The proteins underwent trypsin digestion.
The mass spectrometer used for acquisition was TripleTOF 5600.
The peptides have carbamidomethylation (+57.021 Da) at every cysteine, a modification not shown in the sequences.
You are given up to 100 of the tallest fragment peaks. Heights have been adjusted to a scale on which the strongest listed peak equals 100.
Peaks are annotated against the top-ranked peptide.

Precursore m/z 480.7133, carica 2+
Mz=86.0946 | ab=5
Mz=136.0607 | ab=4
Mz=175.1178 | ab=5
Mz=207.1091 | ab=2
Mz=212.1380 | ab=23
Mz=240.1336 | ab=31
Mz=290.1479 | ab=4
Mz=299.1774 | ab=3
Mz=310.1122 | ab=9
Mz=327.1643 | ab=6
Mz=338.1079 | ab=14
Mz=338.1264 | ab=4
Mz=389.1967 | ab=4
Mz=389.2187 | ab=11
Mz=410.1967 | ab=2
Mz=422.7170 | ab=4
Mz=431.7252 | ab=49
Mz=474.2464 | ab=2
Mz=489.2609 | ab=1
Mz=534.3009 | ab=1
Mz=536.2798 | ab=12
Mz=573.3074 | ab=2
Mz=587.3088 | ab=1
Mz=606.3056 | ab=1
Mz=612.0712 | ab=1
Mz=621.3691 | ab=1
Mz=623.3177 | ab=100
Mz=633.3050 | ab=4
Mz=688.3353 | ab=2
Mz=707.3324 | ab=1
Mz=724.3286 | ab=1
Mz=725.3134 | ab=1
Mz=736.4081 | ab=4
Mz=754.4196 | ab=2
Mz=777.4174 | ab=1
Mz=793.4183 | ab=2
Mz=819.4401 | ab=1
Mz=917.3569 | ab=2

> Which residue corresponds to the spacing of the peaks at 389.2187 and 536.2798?
The gap amounts to 147.0611; the matching residue is phenylalanine (F) at residue mass 147.0684.

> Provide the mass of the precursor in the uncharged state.
(m/z − 1.00728) × 2 = 959.412 Da.

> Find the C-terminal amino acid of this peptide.
It is arginine (R).

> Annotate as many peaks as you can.
imm(L/I) at 86.0946, y1 at 175.1178, b3-H3PO4 at 240.1336, y2 at 290.1479, a3 at 310.1122, b4-H3PO4 at 327.1643, b3 at 338.1079, y3 at 389.2187, parent-H3PO4 2+ at 431.7252, y4 at 536.2798, b6-H3PO4 at 573.3074, y5 at 623.3177, b7-H3PO4 at 688.3353, y6 at 736.4081, y7 at 793.4183

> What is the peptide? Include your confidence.
1) S[+79.9663]GISFVDR [near certain]

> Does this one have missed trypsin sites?
It has none.

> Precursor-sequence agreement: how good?
Calculated m/z 480.7130 implies an error of +0.7 ppm.

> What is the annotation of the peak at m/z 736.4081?
The ion at m/z 736.4081 is y6, corresponding to the last 6 residues (ISFVDR), charge 1+.